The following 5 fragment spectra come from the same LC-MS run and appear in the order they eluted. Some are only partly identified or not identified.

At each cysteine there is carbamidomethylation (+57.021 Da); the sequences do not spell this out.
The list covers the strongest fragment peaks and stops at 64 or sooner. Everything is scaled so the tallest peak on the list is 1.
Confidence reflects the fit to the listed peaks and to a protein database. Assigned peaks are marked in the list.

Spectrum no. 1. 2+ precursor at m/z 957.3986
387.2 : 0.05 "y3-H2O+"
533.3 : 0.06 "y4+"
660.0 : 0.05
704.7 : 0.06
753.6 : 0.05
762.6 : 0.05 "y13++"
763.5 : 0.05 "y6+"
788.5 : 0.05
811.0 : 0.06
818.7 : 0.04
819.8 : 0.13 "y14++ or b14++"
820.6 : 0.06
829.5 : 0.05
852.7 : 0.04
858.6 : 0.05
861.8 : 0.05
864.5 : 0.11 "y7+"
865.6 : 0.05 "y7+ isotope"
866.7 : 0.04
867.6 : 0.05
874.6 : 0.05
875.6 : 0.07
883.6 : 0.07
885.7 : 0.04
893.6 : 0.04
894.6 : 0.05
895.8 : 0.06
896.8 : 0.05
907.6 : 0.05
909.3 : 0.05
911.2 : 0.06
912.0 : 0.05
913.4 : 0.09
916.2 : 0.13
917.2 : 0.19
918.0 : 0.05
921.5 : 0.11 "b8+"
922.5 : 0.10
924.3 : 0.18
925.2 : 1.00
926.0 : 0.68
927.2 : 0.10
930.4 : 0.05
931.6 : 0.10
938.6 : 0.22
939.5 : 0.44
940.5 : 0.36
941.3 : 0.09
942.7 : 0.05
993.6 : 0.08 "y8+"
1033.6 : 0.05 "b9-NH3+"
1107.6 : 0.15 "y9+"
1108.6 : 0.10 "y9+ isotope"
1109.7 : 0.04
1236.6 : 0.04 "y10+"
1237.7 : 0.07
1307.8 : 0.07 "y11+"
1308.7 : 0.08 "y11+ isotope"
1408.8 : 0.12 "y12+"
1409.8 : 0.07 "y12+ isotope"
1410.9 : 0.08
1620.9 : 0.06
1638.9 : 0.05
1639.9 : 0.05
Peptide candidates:
1. M(+15.99)QN(+0.98)DTAENETTEKEEK	85%
2. M(+15.99)Q(+0.98)NDTAENETTEKEEK	10%
Localization is not certain.
Modified residues: oxidation on M1 and deamidation on N3 | Calculated monoisotopic mass: 1912.7844 Da | Matched intensity: 20% | Organism: Homo sapiens

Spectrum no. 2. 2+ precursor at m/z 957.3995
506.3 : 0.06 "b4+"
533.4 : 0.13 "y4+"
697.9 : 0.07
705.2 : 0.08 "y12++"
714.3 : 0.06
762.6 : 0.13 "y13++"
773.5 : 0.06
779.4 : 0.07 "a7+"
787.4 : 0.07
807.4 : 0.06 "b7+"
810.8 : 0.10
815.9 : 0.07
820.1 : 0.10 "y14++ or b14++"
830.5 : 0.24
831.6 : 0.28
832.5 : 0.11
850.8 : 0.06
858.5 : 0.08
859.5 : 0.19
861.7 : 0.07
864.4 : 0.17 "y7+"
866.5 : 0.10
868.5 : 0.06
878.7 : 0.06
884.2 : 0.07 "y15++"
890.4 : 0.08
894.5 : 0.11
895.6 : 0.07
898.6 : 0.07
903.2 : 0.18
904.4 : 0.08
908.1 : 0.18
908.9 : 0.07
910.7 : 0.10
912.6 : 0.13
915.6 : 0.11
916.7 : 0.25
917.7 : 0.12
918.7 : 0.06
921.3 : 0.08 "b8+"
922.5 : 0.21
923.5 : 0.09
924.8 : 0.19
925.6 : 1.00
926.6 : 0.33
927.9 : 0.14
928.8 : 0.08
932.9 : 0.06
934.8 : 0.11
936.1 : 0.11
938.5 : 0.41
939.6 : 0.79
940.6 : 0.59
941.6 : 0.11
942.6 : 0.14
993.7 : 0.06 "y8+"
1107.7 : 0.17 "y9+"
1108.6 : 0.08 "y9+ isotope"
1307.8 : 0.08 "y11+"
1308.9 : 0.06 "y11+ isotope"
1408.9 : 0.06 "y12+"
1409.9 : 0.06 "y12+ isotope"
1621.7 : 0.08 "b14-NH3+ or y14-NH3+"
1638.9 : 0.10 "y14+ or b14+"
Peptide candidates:
1. M(+15.99)QN(+0.98)DTAENETTEKEEK	75%
2. M(+15.99)QNDTAEN(+0.98)ETTEKEEK	5%
Localization is not certain.

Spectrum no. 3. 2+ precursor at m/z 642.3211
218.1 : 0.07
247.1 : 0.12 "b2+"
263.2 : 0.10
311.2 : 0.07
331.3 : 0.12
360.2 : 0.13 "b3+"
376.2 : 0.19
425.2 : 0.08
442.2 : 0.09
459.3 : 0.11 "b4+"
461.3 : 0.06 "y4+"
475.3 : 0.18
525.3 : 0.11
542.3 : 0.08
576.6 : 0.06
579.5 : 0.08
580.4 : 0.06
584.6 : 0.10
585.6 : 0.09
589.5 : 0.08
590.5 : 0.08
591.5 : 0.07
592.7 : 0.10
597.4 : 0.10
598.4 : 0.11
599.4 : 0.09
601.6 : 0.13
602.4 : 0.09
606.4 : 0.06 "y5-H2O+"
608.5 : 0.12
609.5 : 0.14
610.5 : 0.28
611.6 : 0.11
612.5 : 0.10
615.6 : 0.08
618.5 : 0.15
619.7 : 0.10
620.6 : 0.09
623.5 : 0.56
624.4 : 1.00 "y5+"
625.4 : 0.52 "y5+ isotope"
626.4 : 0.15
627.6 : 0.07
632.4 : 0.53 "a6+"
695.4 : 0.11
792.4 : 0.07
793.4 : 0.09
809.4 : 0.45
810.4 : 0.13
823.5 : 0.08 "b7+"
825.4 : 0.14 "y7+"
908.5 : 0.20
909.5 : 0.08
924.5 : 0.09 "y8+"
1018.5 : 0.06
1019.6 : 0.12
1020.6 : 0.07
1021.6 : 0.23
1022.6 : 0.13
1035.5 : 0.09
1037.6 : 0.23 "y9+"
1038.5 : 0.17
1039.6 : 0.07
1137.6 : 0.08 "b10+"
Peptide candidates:
1. VM(+15.99)LVNSM(+31.99)NTVK	90%
Modified residues: oxidation on M2 and dioxidation on M7 | Calculated monoisotopic mass: 1282.6261 Da | Matched intensity: 33% | Organism: Homo sapiens

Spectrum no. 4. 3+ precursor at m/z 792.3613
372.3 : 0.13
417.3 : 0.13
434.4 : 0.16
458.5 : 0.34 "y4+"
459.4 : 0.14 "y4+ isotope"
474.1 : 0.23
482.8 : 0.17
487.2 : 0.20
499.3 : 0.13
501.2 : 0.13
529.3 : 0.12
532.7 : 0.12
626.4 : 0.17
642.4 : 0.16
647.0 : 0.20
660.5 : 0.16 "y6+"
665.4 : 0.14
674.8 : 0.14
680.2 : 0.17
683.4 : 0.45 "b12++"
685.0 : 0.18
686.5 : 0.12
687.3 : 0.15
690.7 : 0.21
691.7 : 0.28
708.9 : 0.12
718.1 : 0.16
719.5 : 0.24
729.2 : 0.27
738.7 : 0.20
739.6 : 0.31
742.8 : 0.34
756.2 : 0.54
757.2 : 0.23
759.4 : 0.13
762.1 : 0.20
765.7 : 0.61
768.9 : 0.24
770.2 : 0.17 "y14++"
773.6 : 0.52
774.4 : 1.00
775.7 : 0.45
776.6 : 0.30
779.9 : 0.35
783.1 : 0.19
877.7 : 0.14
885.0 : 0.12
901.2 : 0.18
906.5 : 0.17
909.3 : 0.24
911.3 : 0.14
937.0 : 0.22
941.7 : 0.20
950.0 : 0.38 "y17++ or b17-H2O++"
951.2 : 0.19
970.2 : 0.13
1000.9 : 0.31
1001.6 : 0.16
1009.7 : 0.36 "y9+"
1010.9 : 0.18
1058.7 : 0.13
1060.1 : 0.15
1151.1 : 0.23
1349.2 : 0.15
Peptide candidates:
1. M(+15.99)QEAMTQEVSDVFSDTTTPIK at M+1	50%

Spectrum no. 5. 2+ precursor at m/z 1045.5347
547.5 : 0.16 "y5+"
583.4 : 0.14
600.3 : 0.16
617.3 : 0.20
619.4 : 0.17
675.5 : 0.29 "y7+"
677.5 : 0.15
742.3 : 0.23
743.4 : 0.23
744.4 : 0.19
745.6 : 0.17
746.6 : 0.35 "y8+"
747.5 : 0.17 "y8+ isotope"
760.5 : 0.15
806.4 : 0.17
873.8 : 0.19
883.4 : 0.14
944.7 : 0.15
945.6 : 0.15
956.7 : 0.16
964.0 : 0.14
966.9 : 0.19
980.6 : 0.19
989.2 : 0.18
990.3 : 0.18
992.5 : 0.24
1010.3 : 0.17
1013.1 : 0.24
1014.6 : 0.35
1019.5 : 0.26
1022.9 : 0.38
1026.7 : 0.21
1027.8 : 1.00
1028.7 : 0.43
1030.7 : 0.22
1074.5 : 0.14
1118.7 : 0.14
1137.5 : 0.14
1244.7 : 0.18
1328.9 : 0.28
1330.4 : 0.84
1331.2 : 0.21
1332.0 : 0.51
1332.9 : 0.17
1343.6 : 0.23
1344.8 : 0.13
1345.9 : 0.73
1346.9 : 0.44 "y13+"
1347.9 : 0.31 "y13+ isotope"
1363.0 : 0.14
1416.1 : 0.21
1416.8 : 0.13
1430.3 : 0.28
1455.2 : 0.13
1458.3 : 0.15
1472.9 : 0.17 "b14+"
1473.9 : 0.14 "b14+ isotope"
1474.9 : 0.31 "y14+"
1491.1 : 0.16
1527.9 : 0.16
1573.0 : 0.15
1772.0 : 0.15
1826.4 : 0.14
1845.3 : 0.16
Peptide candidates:
1. VAM(+15.99)ANIQPQM(+31.99)LVAGATSIAR	30%

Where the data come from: Sampled organism(s): Homo sapiens. Recorded for this sample: material: carotid atherosclerotic plaque tissue; clinical group: carotid atherosclerosis; method: SDS-PAGE in-gel tryptic digest, label-free LC-MS/MS; fraction: gel band 4. Digest: trypsin. Method used for fragmentation: CID. Fragments were measured at unit resolution, so match them within 0.5 m/z.